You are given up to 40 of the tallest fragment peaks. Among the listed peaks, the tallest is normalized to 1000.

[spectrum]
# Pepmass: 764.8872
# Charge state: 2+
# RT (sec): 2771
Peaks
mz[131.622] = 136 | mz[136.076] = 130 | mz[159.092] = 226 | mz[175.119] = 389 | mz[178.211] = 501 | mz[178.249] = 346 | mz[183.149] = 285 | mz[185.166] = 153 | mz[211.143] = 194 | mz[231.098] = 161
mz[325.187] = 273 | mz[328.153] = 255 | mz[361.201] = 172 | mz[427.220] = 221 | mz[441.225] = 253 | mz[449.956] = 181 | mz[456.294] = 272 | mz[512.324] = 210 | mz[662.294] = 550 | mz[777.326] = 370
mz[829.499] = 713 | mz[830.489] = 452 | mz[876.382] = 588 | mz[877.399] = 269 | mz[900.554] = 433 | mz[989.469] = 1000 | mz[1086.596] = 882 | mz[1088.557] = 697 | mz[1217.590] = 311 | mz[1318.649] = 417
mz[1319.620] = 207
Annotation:
y1: 175.119
y2: 361.201
y5: 662.294
y6: 777.326
y7: 876.382
y8: 989.469
y9: 1088.557
y10: 1217.590
y11: 1318.649
b2: 211.143
a2: 183.149
int TE: 231.098
int PTE: 328.153
int PTEV: 427.220
imm W: 159.092
Candidates, best first:
1. LPTEVLVDGDEWR - high, 99%
Molecular formula: C68H105N17O23
Precursor mass error: +1.9 ppm
Share of listed intensity explained: 52%
Cleavages seen: 9 of 12
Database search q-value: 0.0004
Residues the ladder does not order: L1-P2, G9-E11

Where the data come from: The analysed material came from Pyropia haitanensis. Conditions of this sample: material: thalli; treatment: hydrated (control). The proteins had been digested by trypsin. Instrument: Orbitrap Fusion Lumos (fragmentation by HCD).